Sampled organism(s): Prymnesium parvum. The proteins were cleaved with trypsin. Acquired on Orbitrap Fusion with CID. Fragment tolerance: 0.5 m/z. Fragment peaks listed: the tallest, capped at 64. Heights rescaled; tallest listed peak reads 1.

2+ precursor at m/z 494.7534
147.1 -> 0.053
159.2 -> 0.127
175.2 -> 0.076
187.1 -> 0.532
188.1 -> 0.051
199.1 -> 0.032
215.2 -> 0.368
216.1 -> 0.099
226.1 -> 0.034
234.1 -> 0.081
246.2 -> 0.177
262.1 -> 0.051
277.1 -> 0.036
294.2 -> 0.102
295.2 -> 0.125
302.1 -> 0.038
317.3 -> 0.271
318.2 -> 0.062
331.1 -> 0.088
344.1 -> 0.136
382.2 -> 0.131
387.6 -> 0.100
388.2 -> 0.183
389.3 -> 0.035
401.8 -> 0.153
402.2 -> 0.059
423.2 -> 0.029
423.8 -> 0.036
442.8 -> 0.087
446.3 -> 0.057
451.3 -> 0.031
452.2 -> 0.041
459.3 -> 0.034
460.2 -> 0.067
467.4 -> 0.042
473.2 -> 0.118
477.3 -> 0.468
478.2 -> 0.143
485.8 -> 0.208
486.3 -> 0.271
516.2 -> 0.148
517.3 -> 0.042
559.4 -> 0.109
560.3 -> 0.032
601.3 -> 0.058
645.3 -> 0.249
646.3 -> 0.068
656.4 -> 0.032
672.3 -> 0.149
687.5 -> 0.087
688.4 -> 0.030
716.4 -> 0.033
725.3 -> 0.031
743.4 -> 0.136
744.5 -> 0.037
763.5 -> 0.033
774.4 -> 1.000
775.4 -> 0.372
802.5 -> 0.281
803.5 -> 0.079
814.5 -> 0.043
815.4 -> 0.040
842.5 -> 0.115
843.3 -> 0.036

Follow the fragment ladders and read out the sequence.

Neutral mass 987.492 Da (precursor m/z 494.7534, 2+).

Stepping through the y ions from the C-terminus, beginning from water plus a proton (19.018):
y1 175.2: +156.2 = R
y2 246.2: +71.0 = A
y3 317.3: +71.1 = A
y4 388.2: +70.9 = A
y5 516.2: +128.0 = K/Q
y6 645.3: +129.1 = E
y7 774.4: +129.1 = E
Gap between the last y ion and the whole peptide (MH+): 214.1 = tentatively D + V, or L/I + T, order unknown

b series, reading in from the N-terminus, initial value a proton (1.007):
b2 215.2: +214.2 = tentatively D + V, or L/I + T, order unknown
b3 344.1: +128.9 = E
b4 473.2: +129.1 = E
b5 601.3: +128.1 = K/Q
b6 672.3: +71.0 = A
b7 743.4: +71.1 = A
b8 814.5: +71.1 = A
From the end of the b ladder to the whole peptide (MH+, less water): 156.0 = R

Reading, N- to C-terminus: <214.2>EE(K/Q)AAAR (unresolved stretches are given as masses).

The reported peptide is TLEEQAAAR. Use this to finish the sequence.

214.2 = TL (calculated 214.132)
Its calculated mass is 987.499 Da, and the precursor gives 987.492.

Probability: 99%
Interpreted peaks: y1 at 175.2 | y2 at 246.2 | y3 at 317.3 | y4 at 388.2 | y5 at 516.2 | y6 at 645.3 | y7 at 774.4 | b2 at 215.2 | b3 at 344.1 | b4 at 473.2 | b5 at 601.3 | b6 at 672.3 | b7 at 743.4 | b8 at 814.5 | b7-18 at 725.3 | a2 at 187.1 | precursor-18^2 at 485.8 | y4 13C at 389.3 | y5 13C at 517.3 | y6 13C at 646.3 | b7 13C at 744.5 | y7 13C at 775.4